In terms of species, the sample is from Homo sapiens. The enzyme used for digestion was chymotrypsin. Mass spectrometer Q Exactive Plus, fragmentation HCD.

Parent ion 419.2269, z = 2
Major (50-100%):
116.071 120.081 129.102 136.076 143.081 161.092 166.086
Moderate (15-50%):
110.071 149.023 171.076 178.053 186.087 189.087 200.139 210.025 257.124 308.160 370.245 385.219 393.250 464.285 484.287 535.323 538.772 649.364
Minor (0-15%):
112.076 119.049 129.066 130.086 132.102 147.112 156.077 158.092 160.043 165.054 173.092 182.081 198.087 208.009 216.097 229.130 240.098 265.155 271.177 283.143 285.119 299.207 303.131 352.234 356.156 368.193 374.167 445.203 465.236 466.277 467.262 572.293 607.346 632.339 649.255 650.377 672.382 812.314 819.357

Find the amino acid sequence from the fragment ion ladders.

A neutral mass of 836.439 Da follows from the precursor at m/z 419.2269 with charge 2+.

Reading the y ions from the C-terminus, with water plus a proton (19.018) as the start:
y1 166.086: +147.068 = F
y2 265.155: +99.069 = V
y3 393.250: +128.095 = K
y4 464.285: +71.035 = A
y5 535.323: +71.038 = A
y6 649.364: +114.041 = N
Interval from the last y ion to the full peptide (MH+): 188.08 = a gap (could be S + T, in either order)

b ions read from the N-terminal end; the starting point is a proton (1.007):
b2 189.087: +188.080 = a gap (could be G + M, or S + T, in either order)
b3 303.131: +114.044 = N
b4 374.167: +71.036 = A
b5 445.203: +71.036 = A
The last b ion falls 374.23 short of MH+ minus water, which corresponds to a gap, not read here

Result: <188.080>NAAKVF, incomplete where a mass is shown.

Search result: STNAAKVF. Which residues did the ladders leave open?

ST accounts for the 188.080 gap (calc. 188.080).
The whole peptide comes to 836.439 Da, against 836.439 measured.

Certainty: secure, 99%
Assigned peaks: 166.086 (y1), 265.155 (y2), 393.250 (y3), 464.285 (y4), 535.323 (y5), 649.364 (y6), 189.087 (b2), 303.131 (b3), 374.167 (b4), 445.203 (b5), 632.339 (y6-NH3), 171.076 (b2-H2O), 285.119 (b3-H2O), 356.156 (b4-H2O), 161.092 (a2), 257.124 (int. NAA), 271.177 (int. AAK), 299.207 (int. AKV), 370.245 (int. AAKV), 385.219 (int. NAAK), 120.081 (immonium F)